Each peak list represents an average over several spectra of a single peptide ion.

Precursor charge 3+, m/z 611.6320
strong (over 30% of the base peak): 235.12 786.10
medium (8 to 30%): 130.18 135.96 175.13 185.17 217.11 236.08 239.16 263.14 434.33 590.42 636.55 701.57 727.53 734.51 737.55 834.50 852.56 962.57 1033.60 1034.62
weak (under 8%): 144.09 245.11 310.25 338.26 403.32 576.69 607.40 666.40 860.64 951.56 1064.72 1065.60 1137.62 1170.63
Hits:
1. DFWLTHAQDEGVLSSK, 99%
Matched intensity: 60% | Backbone bonds with an ion: 8 of 15 | Order taken from the database: D1-F2, W3-L4, D9-E10, G11-V12, L13-K16
Peak annotations: y1-NH3 = 130.18 | y2-NH3 = 217.11 | a2 = 235.12 | b2-H2O = 245.11 | b2 = 263.14 | y4 = 434.33 | y6 = 590.42 | y12++ = 636.55 | y14++ = 786.10 | y8 = 834.50 | y9 = 962.57 | y10 = 1033.60 | y10 isotope = 1034.62 | y11 = 1170.63

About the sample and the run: The specimen is from Zea mays. Dissociation method: HCD. MS2 resolution: low (0.5 m/z tolerance).